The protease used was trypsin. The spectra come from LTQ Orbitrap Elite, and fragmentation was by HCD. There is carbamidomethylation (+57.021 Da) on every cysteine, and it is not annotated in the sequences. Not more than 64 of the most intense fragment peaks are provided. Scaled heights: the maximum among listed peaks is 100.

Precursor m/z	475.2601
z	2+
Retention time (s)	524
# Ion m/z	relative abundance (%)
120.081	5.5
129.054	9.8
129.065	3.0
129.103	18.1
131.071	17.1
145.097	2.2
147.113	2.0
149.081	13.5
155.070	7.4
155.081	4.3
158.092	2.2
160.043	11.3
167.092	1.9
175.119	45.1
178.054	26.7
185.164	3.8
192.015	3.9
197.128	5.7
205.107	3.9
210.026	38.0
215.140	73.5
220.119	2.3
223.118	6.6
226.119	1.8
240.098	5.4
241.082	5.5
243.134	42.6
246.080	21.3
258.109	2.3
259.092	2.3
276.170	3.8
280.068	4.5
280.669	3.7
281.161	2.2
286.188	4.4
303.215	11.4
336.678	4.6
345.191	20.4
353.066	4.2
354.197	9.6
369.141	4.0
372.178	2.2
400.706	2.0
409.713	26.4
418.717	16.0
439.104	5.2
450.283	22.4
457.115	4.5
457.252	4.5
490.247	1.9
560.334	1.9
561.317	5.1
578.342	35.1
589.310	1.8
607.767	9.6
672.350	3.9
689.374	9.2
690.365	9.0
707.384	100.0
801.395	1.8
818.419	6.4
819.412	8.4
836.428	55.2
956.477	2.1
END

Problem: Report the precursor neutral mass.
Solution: 948.506 Da [(m/z − 1.00728) × 2].

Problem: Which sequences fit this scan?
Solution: LEEQFKR
Assignment confidence: secure

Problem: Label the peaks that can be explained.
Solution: immonium F (120.081), y1-NH3 (158.092), y1 (175.119), a2 (215.140), EQ-H2O internal (240.098), EE-H2O internal (241.082), b2 (243.134), EQ internal (258.109), EE internal (259.092), FK internal (276.170), y4-NH3 2+ (281.161), y2-NH3 (286.188), y2 (303.215), y5-H2O 2+ (345.191), y5 2+ (354.197), b3 (372.178), y6-H2O 2+ (409.713), y6 2+ (418.717), y3 (450.283), y4-H2O (560.334), y4-NH3 (561.317), y4 (578.342), y5-H2O (689.374), y5-NH3 (690.365), y5 (707.384), y6-H2O (818.419), y6 (836.428)

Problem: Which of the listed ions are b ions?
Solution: b2 and b3.